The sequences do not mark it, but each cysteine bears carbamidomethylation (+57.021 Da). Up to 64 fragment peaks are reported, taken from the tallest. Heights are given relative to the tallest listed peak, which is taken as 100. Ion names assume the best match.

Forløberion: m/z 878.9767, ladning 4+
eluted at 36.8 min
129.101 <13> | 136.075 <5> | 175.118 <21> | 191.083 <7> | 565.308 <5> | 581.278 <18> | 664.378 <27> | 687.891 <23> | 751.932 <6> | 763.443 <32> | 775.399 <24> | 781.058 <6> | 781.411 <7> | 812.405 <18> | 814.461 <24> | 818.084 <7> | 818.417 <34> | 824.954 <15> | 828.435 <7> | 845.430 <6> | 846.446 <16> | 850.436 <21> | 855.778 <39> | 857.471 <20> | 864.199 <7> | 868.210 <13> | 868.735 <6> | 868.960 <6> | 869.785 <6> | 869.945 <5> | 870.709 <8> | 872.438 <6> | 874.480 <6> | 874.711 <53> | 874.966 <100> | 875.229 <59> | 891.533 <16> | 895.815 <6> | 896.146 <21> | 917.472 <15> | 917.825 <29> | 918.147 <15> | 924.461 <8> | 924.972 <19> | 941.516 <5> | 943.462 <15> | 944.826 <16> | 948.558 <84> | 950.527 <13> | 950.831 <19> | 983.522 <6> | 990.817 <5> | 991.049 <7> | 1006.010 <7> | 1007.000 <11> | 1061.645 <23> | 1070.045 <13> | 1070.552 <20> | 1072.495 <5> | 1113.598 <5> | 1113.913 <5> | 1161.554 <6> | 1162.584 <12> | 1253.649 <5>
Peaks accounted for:
precursor-NH3 4+ isotope	874.966
y8	948.558
precursor-NH3 4+	874.711
b22 3+	855.778
b14-H2O 2+	818.417
y6	763.443
y5	664.378
y21 3+	814.461
b20 3+	775.399
y9	1061.645
y12 2+	687.891
y1	175.118
b18 2+ isotope	1070.552
y22 3+	857.471
y7	891.533
b8	943.462
y14-NH3 2+	824.954
b24 3+	917.472
b18 2+	1070.045
b20 2+	1162.584
b16 2+	924.461
b17 2+	1006.010
a2	191.083
b7	828.435
b21 3+	818.084
y23 3+	895.815
precursor-H2O 4+	874.480
b26 3+	983.522
y13 2+	751.932
immonium Y	136.075
b9	1072.495
b29 3+	1113.598
y4	565.308
Sequence: SMPIRKDDEVQVVRGHYKGQQIGKVVQVYR (90%)
Modified residues: none
Mass error: -1.6 ppm
Share of listed intensity explained: 63%
Bond coverage: 14 of 29
Order not shown by the fragments: S1-D7, V10-H16, G19-Q20, Q27-Y29

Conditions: The sample was obtained from Homo sapiens. Digestion of the proteins employed trypsin. The experiment used HCD for fragmentation.